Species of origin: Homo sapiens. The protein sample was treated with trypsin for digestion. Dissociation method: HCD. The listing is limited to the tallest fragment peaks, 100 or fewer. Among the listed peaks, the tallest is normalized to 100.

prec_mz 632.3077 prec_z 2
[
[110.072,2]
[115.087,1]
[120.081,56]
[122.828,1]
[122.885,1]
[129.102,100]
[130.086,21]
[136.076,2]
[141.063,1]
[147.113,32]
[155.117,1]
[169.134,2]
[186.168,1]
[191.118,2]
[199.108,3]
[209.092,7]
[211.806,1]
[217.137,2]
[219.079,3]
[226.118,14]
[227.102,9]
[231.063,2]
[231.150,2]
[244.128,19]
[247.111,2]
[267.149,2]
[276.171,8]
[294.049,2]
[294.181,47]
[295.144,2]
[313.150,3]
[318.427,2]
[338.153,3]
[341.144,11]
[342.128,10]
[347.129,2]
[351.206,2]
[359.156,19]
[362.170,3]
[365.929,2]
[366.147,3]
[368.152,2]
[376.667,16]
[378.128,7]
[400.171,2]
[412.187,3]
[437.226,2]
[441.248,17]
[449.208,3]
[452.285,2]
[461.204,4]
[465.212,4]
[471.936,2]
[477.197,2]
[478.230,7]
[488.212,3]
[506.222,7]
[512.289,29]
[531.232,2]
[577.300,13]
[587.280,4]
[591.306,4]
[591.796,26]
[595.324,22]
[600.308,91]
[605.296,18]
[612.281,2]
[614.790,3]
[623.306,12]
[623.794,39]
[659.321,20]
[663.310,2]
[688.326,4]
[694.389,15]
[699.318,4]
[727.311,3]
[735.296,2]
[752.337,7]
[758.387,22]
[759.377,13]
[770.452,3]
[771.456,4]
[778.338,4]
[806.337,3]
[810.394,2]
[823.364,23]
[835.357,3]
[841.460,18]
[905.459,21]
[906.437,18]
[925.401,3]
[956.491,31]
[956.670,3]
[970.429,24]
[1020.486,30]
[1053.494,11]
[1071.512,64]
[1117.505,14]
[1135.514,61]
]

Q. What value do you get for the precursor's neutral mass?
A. From (m/z − 1.00728) × 2 we get 1262.601 Da.

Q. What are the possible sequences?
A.
1) KDDFVM[+15.9949]AFFK [very high]

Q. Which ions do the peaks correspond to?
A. imm(F) (120.081), y1-H2O (129.102), y1-NH3 (130.086), y1 (147.113), internal M[+15.9949]A (219.079), b2-H2O (226.118), b2-NH3 (227.102), internal DD (231.063), b2 (244.128), internal VM[+15.9949] (247.111), internal FF-CO (267.149), y2-H2O (276.171), y2 (294.181), internal FF (295.144), b3-H2O (341.144), b3-NH3 (342.128), b3 (359.156), internal DFV (362.170), internal M[+15.9949]AF (366.147), b6-NH3^2+ (368.152), b6^2+ (376.667), internal DDF (378.128), b7^2+ (412.187), y3 (441.248), internal FVM[+15.9949]A (465.212), internal DDFV (477.197), a4 (478.230), b4-H2O (488.212), b4 (506.222), y4 (512.289), a5 (577.300), b5-H2O (587.280), y5-CH4SO (595.324), precursor-CH4SO^2+ (600.308), b5 (605.296), precursor-H2O^2+ (623.306), precursor-NH3^2+ (623.794), y5 (659.321), b6-CH4SO (688.326), y6-CH4SO (694.389), b6-NH3 (735.296), b6 (752.337), y6 (758.387), b7-NH3 (806.337), b7 (823.364), y7-CH4SO (841.460), y7 (905.459), b8-CH4SO (906.437), y8-CH4SO (956.491), b8 (970.429), y8 (1020.486), y9-CH4SO (1071.512), b9 (1117.505), y9 (1135.514)

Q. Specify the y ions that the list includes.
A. y1, y2, y3, y4, y5, y6, y7, y8 and y9.

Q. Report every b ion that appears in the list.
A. b2, b3, b4, b5, b6, b7, b8 and b9.

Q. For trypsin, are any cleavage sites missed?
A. 1, C-terminal to K1.

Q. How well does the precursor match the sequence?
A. m/z calculated: 632.3075. Resulting error: +0.2 ppm.